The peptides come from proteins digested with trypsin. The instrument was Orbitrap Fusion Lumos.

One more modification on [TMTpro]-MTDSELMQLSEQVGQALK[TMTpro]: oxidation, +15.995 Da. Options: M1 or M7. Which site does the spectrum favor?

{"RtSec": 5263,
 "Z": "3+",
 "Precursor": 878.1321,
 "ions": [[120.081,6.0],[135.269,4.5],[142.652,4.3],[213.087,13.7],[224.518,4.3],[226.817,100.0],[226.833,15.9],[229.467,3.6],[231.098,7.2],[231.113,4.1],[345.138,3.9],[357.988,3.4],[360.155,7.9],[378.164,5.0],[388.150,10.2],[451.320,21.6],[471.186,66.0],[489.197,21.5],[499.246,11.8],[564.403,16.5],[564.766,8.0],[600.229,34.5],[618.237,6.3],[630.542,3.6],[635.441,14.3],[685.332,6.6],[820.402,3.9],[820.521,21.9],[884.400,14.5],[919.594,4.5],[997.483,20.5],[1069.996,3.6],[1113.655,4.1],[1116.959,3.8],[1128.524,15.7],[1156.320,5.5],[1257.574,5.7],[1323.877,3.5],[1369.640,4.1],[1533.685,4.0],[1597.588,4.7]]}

A fit to b(5) at 884.400 and b(6) at 997.483 is obtained with M1 and not with M7. The site turns out to be M1: [TMTpro]-M[Oxidation]TDSELMQLSEQVGQALK[TMTpro].

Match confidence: very strong, 99%
Peak identities: 451.32 y(1) +K[TMTpro], 564.40 y(2) +L, 635.44 y(3) +A, 820.52 y(5) +GQ, 919.59 y(6) +V, 884.40 b(5), 997.48 b(6) +L, 1128.52 b(7) +M, 820.40 b(5)-CH4SO, 345.14 internal-SEQ